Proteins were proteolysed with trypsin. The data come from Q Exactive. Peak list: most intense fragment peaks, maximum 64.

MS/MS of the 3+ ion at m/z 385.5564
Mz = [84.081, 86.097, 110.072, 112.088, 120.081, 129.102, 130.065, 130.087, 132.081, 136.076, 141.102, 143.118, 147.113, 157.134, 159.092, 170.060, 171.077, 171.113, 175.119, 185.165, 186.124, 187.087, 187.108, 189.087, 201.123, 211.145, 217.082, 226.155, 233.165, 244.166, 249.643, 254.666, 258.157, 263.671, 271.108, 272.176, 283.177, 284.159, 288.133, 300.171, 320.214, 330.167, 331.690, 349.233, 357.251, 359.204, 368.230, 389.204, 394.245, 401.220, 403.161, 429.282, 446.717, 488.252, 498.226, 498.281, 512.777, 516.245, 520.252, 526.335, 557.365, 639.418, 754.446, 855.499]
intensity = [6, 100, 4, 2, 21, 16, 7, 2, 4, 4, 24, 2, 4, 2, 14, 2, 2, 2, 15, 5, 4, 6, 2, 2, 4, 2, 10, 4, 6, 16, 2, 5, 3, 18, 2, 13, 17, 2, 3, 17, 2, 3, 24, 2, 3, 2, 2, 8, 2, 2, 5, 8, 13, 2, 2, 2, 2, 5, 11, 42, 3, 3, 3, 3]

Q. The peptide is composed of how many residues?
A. A total of 10 residues.

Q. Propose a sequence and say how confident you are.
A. LWTDIPGKPK - 99%

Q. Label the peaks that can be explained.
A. imm. K-NH3 at 84.081, imm. L/I at 86.097, y1-H2O at 129.102, y1-NH3 at 130.087, y1 at 147.113, imm. W at 159.092, int. GK at 186.124, int. TD-CO at 189.087, int. IP at 211.145, int. TD at 217.082, y2-H2O at 226.155, y2 at 244.166, y5++ at 263.671, a2 at 272.176, int. PGK at 283.177, int. WT at 288.133, b2 at 300.171, y6++ at 320.214, int. TDI at 330.167, b3 at 401.220, int. WTD at 403.161, y4 at 429.282, a4 at 488.252, y9-NH3++ at 512.777, b4 at 516.245, y5 at 526.335, y6 at 639.418, y7 at 754.446, y8 at 855.499